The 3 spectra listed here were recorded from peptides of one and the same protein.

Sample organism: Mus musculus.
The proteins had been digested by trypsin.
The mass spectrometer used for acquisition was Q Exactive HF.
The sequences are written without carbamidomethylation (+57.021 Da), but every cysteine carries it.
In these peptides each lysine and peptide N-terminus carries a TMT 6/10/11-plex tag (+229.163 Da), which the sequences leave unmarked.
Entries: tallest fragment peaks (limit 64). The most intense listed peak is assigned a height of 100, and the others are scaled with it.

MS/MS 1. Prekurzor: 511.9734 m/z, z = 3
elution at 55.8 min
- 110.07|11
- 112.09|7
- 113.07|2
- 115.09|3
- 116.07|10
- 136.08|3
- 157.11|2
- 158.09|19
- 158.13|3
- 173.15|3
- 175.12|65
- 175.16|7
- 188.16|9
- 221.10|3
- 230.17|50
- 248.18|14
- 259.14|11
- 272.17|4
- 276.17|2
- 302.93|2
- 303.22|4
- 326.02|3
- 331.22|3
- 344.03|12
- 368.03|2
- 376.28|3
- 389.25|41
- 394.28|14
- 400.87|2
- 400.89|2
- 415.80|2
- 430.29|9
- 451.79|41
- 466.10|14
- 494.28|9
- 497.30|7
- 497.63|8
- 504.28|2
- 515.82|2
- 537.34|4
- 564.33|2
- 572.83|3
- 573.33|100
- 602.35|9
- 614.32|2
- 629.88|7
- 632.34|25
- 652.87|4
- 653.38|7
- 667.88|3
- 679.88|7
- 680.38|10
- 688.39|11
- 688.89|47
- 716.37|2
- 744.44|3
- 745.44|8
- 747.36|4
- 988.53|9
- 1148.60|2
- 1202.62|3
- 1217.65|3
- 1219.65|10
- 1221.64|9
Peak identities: 175.12 [y1 +R] | 276.17 [y2 +T] | 389.25 [y3 +I] | 504.28 [y4 +D] | 632.34 [y5 +Q] | 747.36 [y6 +D] | 602.35 [y8 2+ +VK] | 331.22 [b1 +T] | 430.29 [b2 +V] | 394.28 [b3 2+ +K] | 451.79 [b4 2+ +D] | 515.82 [b5 2+ +Q] | 573.33 [b6 2+ +D] | 629.88 [b7 2+ +I] | 157.11 [y1-H2O] | 158.09 [y1-NH3] | 259.14 [y2-NH3] | 614.32 [y5-H2O] | 564.33 [b6-H2O 2+] | 303.22 [a1] | 716.37 [int KDQD] | 112.09 [R-NH3 immonium] | 230.17 [tag ion]
Candidate: TVKDQDITR (confident)

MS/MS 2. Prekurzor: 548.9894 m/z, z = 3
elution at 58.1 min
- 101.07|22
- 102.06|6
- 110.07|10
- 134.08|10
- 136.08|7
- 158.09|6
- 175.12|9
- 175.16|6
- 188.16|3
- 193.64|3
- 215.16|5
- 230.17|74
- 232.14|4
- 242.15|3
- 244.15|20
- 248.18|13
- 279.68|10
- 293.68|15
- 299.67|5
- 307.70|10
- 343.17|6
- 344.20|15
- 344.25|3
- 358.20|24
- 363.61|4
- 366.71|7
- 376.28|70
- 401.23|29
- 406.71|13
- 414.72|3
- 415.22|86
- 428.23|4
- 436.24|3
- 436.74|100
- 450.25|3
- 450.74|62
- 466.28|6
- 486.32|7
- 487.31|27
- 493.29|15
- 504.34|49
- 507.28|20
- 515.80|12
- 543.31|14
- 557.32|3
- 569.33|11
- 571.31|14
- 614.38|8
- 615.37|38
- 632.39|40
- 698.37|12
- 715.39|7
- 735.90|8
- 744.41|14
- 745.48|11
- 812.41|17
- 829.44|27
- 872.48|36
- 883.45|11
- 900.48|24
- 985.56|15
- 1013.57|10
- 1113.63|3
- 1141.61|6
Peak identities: 376.28 [y1 +K] | 504.34 [y2 +Q] | 632.39 [y3 +Q] | 745.48 [y4 +L] | 193.64 [b1 2+ +R] | 293.68 [b3 2+ +AE] | 715.39 [b4 +E] | 358.20 [b4 2+] | 829.44 [b5 +N] | 415.22 [b5 2+] | 900.48 [b6 +A] | 450.74 [b6 2+] | 1013.57 [b7 +L] | 507.28 [b7 2+] | 1141.61 [b8 +Q] | 571.31 [b8 2+] | 486.32 [y2-H2O] | 487.31 [y2-NH3] | 614.38 [y3-H2O] | 615.37 [y3-NH3] | 569.33 [b3-NH3] | 698.37 [b4-NH3] | 812.41 [b5-NH3] | 406.71 [b5-NH3 2+] | 883.45 [b6-NH3] | 872.48 [a6] | 985.56 [a7] | 1113.63 [a8] | 543.31 [prec-NH3 3+] | 242.15 [int LQ] | 101.07 [Q immonium] | 102.06 [E immonium] | 230.17 [tag ion]
Candidate: RAEENALQQK (confident)

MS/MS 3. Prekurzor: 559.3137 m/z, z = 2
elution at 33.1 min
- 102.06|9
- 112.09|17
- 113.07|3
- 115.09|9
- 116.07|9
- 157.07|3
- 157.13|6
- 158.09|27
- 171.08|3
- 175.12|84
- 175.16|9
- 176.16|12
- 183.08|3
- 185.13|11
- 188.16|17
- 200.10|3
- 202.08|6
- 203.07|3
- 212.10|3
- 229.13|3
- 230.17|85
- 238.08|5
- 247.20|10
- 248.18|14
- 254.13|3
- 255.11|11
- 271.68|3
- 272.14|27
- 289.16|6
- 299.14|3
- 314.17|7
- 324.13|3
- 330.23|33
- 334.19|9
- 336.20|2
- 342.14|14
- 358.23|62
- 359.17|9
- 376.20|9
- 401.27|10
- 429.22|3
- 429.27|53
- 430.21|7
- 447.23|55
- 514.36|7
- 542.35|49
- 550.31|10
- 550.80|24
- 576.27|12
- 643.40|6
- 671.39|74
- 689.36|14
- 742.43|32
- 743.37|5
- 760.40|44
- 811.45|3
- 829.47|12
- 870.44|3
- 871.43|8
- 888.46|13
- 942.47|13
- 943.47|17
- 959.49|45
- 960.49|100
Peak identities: 175.12 [y1 +R] | 289.16 [y2 +N] | 376.20 [y3 +S] | 447.23 [y4 +A] | 576.27 [y5 +E] | 689.36 [y6 +L] | 760.40 [y7 +A] | 358.23 [b1 +Q] | 429.27 [b2 +A] | 542.35 [b3 +L] | 671.39 [b4 +E] | 742.43 [b5 +A] | 829.47 [b6 +S] | 158.09 [y1-NH3] | 272.14 [y2-NH3] | 359.17 [y3-NH3] | 429.22 [y4-H2O] | 430.21 [y4-NH3] | 743.37 [y7-NH3] | 811.45 [b6-H2O] | 330.23 [a1] | 401.27 [a2] | 514.36 [a3] | 643.40 [a4] | 550.31 [prec-H2O 2+] | 550.80 [prec-NH3 2+] | 157.13 [int AL-CO] | 185.13 [int AL] | 202.08 [int SN] | 314.17 [int ALE] | 102.06 [E immonium] | 112.09 [R-NH3 immonium] | 230.17 [tag ion]
Candidate: QALEASNR (confident)

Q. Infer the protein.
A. Desmoplakin (Dsp, E9Q557).